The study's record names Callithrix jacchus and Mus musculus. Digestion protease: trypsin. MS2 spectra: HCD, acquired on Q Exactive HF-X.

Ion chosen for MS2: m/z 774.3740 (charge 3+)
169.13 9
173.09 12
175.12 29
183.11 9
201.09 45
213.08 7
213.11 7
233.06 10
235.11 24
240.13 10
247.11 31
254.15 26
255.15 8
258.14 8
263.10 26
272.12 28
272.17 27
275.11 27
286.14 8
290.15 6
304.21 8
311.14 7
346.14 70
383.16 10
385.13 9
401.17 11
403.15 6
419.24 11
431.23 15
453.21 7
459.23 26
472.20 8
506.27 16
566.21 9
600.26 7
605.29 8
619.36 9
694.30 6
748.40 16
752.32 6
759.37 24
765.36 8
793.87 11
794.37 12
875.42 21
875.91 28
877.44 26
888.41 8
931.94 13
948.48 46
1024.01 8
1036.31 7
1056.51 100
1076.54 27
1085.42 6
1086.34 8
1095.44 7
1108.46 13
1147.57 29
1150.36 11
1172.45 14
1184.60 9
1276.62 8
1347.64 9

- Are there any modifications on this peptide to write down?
  Yes. What should be reported: carboxymethylation on C2.

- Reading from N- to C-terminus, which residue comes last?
  Arginine, written R.

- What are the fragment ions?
  1056.51: y11, 346.14: b3, 247.11: a2, 175.12: y1, 272.17: y2, 275.11: b2, 459.23: b4, 759.37: y8, 431.23: a4, 931.94: y18 2+, 794.37: y16 2+ 13C, 793.87: y16 2+, 1184.60: y12, 1024.01: y20 2+, 255.15: y2-NH3, 888.41: y9, 765.36: y15 2+, 403.15: int GDTE

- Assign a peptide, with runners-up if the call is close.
  LC[+58.0055]ALLYGDTEKPAEGGGSQTPR
Est. probability: 0.99
Further peaks fit a co-eluting peptide: AEAEAQAEELSFPR, 2+, precursor 774.37. Ions: 201.09: b2, 272.12: b3, 401.17: b4, 419.24: y3, 472.20: b5, 506.27: y4, 600.26: b6, 619.36: y5, 748.40: y6, 877.44: y7, 948.48: y8, 1076.54: y9, 1147.57: y10, 1276.62: y11